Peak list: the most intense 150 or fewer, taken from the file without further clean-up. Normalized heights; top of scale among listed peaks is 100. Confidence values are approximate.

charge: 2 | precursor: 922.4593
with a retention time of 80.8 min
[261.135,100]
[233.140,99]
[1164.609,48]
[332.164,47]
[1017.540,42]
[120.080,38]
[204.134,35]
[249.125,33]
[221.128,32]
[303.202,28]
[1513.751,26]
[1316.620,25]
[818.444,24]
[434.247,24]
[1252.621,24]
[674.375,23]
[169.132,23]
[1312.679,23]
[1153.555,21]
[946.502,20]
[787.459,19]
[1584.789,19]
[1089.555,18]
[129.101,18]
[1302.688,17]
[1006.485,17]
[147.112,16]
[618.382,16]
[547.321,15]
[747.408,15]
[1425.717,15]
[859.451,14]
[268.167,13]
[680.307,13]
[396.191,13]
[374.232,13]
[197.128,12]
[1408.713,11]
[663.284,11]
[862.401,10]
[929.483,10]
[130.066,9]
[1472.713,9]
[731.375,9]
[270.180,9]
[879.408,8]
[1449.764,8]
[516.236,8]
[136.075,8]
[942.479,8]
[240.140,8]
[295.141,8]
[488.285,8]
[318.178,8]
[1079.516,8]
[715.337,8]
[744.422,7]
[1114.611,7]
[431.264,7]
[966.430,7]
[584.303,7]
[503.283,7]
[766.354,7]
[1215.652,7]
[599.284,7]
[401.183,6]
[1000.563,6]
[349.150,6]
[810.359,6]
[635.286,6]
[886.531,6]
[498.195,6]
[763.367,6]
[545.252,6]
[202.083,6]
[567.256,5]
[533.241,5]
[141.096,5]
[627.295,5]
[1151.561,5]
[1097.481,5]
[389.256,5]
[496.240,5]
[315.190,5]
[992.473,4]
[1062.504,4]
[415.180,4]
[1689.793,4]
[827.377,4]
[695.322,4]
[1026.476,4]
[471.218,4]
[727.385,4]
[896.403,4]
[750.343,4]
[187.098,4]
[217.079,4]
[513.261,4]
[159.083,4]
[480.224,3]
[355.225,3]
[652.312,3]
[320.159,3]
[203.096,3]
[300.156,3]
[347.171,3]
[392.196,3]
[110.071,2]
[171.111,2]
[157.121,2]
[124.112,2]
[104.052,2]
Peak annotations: 147.11 y1 +K, 204.13 y2 +G, 303.20 y3 +V, 434.25 y4 +M, 747.41 y7 +EAL, 818.44 y8 +A, 946.50 y9 +Q, 1017.54 y10 +A, 1164.61 y11 +F, 1425.72 y13 +NF, 332.16 b3 +M[Oxidation]LA, 533.24 b5 +SN, 680.31 b6 +F, 827.38 b7 +F, 1026.48 b9 +AQ, 129.10 y1-H2O, 929.48 y9-NH3, 197.13 b2-CH4SO, 268.17 b3-CH4SO, 401.18 b4-H2O, 663.28 b6-NH3, 652.31 a6, 347.17 internal FAQ, 349.15 internal SNF, 480.22 internal NFFA, 104.05 immonium M, 120.08 immonium F
Putative peptide: M[Oxidation]LASNFFAQAEALMVGK (0.99)
Mods: oxidation on M1
Formula: C82H130N20O24S2
Bond coverage: 12 of 16
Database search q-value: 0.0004
Precursor neutral mass: 1842.904 Da
Order not fixed by the main ion series: M1-A3, E11-L13

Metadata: Proteins were subjected to digestion with trypsin.